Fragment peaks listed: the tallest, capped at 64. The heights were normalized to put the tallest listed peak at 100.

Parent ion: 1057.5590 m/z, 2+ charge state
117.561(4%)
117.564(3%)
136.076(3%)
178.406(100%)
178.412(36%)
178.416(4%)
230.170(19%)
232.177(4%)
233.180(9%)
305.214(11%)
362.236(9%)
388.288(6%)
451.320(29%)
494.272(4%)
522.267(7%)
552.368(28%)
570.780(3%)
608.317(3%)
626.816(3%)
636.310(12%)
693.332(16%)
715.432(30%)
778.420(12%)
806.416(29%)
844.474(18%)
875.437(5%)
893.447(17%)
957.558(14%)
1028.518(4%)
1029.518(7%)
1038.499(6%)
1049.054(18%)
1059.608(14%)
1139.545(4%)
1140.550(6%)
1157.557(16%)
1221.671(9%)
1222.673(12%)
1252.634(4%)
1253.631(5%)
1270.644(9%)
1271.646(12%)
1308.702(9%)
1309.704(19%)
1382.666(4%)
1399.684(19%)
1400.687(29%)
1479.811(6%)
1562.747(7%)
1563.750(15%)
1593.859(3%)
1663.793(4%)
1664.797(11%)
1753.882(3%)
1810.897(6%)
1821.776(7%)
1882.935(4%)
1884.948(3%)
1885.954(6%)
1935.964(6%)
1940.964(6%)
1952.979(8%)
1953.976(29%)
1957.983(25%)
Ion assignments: 451.32 -> y1; 552.37 -> y2; 715.43 -> y3; 844.47 -> y4; 957.56 -> y5; 1221.67 -> y7; 1308.70 -> y8; 362.24 -> b1; 522.27 -> b2; 636.31 -> b3; 693.33 -> b4; 806.42 -> b5; 893.45 -> b6; 1157.56 -> b8; 1270.64 -> b9; 1399.68 -> b10; 1562.75 -> b11; 1663.79 -> b12; 875.44 -> b6-H2O; 1038.50 -> b7-H2O; 1139.55 -> b8-H2O; 1252.63 -> b9-H2O; 1382.67 -> b10-NH3; 494.27 -> a2; 608.32 -> a3; 778.42 -> a5; 1049.05 -> prec-NH3^2; 136.08 -> imm. Y; 305.21 -> tag ion; 1222.67 -> y7+i; 1253.63 -> b9-H2O+i; 1271.65 -> b9+i; 1400.69 -> b10+i
Ranking: {"(tmtpro)-GC(cam)NGLSYTLEYTK(tmtpro)": "99%"}
Cleavages seen: 11 of 12
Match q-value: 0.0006
Protein: Iron-sulfur cluster assembly 1 homolog, mitochondrial (ISCA1, Q9BUE6)
Position in protein: 56-68
Species: Homo sapiens
Neutral mass: 2113.103 Da

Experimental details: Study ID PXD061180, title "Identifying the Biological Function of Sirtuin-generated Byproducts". The sample was prepared from Homo sapiens. Sample details: strain: HCT116; material: cell lysate; extract: soluble fraction after 48-58 °C heat gradient; multiplexed treatments: water control, O-acetyl-ADP-ribose, ADP-ribose, nicotinamide, NAD, AMP (1 mM each). The peptides result from digestion with trypsin. Run on Orbitrap Fusion Lumos, fragmented with HCD.